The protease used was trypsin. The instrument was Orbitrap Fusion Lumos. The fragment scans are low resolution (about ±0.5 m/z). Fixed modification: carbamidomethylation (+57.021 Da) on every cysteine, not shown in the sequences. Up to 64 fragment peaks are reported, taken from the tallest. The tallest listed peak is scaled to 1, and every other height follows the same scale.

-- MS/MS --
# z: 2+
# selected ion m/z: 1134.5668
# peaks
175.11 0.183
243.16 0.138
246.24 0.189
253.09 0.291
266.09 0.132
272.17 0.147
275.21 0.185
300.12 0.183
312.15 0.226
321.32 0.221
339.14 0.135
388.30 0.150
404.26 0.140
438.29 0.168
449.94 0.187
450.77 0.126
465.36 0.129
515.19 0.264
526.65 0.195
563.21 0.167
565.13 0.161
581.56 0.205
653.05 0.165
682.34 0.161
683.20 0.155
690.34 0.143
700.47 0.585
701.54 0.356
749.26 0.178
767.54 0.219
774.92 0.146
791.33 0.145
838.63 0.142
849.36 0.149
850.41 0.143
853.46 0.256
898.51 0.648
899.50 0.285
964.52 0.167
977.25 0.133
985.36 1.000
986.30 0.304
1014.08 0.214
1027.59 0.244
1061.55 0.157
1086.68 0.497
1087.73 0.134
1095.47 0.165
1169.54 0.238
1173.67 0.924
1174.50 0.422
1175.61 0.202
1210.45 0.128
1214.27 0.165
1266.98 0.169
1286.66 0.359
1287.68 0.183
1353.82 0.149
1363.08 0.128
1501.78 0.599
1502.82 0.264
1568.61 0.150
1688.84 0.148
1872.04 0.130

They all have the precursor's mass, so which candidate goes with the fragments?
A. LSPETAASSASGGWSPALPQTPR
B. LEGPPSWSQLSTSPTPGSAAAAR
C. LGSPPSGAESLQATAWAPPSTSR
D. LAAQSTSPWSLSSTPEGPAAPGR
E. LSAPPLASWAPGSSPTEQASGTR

B - LEGPPSWSQLSTSPTPGSAAAAR.

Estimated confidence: 99%
Fragment ions:
  985.36 y11 or y20^2
  1173.67 y13
  898.51 y10
  1501.78 y16
  700.47 y8
  1086.68 y12
  1174.50 y13 isotope
  1286.66 y14
  899.50 y10 isotope
  1502.82 y16 isotope
  767.54 b7
  581.56 b6
  246.24 y2
  300.12 b3
  1287.68 y14 isotope
  175.11 y1
  749.26 b7-H2O
  964.52 b9-H2O
  563.21 b6-H2O
  1095.47 b10
  682.34 y8-H2O
  388.30 y4
  1568.61 b15
  1353.82 b13-NH3
  272.17 a3
  243.16 b2
  1087.73 y12 isotope
  1872.04 y19